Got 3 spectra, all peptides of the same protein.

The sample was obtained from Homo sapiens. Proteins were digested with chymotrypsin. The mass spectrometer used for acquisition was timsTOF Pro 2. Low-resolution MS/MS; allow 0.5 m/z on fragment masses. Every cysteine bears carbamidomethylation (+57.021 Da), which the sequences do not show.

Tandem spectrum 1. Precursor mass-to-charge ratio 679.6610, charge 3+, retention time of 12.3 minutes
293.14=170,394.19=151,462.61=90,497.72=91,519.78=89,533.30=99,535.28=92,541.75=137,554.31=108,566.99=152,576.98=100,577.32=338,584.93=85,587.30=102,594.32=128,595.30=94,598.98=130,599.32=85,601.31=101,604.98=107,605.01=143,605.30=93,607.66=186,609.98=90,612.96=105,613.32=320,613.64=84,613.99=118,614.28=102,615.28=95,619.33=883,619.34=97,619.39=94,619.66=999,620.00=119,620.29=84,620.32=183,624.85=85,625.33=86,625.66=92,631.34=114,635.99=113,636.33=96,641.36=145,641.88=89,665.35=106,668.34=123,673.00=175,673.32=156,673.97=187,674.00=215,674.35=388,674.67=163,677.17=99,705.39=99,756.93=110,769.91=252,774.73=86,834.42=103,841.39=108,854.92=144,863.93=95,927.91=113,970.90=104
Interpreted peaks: y2-H2O at 293.14, y3-H2O at 394.19, b9^2+ at 541.75, b10^2+ at 577.32, b16^3+ at 619.66, y10^2+ at 620.32, b11^2+ at 641.36, prec-H2O^3+ at 673.97, y11^2+ at 677.17, b12^2+ at 705.39, y13^2+ or b13^2+ at 769.91, b15^2+ at 863.93
Proposed peptides:
1. NRNNDALRQAKQESTEY (0.99)

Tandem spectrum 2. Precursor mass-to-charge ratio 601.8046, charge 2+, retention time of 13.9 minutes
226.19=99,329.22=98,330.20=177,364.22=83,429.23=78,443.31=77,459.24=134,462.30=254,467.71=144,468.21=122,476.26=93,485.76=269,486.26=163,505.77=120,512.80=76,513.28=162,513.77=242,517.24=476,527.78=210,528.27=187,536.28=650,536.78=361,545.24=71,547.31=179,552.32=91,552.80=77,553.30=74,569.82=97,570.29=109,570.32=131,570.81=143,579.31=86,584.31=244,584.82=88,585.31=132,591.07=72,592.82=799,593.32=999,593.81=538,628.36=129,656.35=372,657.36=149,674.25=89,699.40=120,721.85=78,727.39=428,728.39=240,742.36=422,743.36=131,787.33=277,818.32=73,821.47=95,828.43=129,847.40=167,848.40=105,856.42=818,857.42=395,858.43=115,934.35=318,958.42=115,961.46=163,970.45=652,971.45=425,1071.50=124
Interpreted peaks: y3-H2O at 329.22, y3-NH3 at 330.20, y4-NH3 at 459.24, y4 at 476.26, b9^2+ or y9-H2O^2+ at 536.28, y9^2+ at 545.24, y5 at 547.31, prec-H2O^2+ at 592.82, a5 at 628.36, b5 at 656.35, b5 isotope at 657.36, a6 at 699.40, b6 at 727.39, b6 isotope at 728.39, y7-H2O at 787.33, a7 at 828.43, b7 at 856.42, b7 isotope at 857.42, y8 at 961.46, b8 at 970.45, b8 isotope at 971.45, b9 at 1071.50
Proposed peptides:
1. LQREEAENTL (0.99)

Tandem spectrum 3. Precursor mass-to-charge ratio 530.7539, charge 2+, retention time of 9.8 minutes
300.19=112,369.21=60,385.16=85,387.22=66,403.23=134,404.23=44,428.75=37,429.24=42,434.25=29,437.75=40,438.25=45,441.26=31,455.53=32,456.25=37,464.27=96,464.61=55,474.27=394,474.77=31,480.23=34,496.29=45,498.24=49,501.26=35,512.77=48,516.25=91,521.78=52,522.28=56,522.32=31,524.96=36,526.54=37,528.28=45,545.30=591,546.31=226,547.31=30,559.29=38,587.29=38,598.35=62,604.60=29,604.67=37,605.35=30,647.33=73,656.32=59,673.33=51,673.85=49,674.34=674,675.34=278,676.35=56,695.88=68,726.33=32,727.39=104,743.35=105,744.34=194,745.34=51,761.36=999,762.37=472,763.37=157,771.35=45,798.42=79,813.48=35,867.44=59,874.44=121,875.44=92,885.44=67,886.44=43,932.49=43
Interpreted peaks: b3 at 300.19, b4-H2O at 369.21, y3-H2O at 385.16, b4 at 387.22, y3 at 403.23, y3 isotope at 404.23, y4-H2O at 456.25, y4 at 474.27, b5-H2O at 498.24, b5 at 516.25, y5-NH3 at 528.28, y5 at 545.30, y5 isotope at 546.31, a6 at 559.29, b6 at 587.29, y6-H2O at 656.32, y6 at 674.34, y6 isotope at 675.34, y7-H2O at 743.35, y7-NH3 or a8 at 744.34, y7 at 761.36, y7 isotope at 762.37, y8 at 874.44
Proposed peptides:
1. ADLSEAANRN (0.99)

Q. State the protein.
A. Vimentin (VIM, P08670).

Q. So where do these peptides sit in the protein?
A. LQREEAENTL (194-203), ADLSEAANRN (296-305), NRNNDALRQAKQESTEY (303-319).

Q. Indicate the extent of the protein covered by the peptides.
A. 34 of the 466 residues, or 7%.